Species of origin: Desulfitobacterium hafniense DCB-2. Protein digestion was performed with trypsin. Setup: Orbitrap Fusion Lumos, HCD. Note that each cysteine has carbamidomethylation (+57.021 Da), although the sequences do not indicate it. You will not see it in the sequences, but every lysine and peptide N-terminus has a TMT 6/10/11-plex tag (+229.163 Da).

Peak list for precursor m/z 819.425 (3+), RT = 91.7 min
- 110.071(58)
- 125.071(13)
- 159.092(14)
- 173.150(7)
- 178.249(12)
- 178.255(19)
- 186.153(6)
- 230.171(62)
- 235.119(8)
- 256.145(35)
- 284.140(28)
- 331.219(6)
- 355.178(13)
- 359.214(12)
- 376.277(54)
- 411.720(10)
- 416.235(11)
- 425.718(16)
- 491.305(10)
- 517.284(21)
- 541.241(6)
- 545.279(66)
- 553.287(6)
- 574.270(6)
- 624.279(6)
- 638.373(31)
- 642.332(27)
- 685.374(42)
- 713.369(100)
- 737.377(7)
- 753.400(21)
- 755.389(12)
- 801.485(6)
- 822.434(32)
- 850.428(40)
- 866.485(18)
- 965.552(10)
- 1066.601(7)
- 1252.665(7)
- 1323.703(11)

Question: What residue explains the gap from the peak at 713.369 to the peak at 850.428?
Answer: The spacing comes out at 137.059. That corresponds to histidine (H), residue mass 137.059.

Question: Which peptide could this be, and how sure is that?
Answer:
#1 EGEPAHPWAGETVIDFDK (prob. 99%)

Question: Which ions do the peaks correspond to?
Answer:
110.071: immonium H
159.092: immonium W
230.171: whole tag
235.119: internal-HP
256.145: internal-PW-CO
284.140: internal-PW
331.219: a1+
355.178: internal-PWA
359.214: b1+
376.277: y1+
416.235: b2+
425.718: b6++
491.305: y2+
517.284: a3+
541.241: internal-PWAGE
545.279: b3+
638.373: y3+
642.332: b4+
685.374: a5+
713.369: b5+
753.400: y4+
755.389: y11++
822.434: a6+
850.428: b6+
866.485: y5+
965.552: y6+
1066.601: y7+
1252.665: y9+
1323.703: y10+

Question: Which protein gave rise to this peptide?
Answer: Nickel-dependent hydrogenase large subunit (Dhaf_3270, B8G2D8), residues 310 to 327.

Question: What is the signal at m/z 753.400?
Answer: Assignment for m/z 753.400: y4+, i.e. the last 4 residues (DFDK), charge 1+.

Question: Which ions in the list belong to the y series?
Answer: y1, y2, y3, y4, y5, y6, y7, y9, y10 and y11.

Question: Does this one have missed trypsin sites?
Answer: None were missed.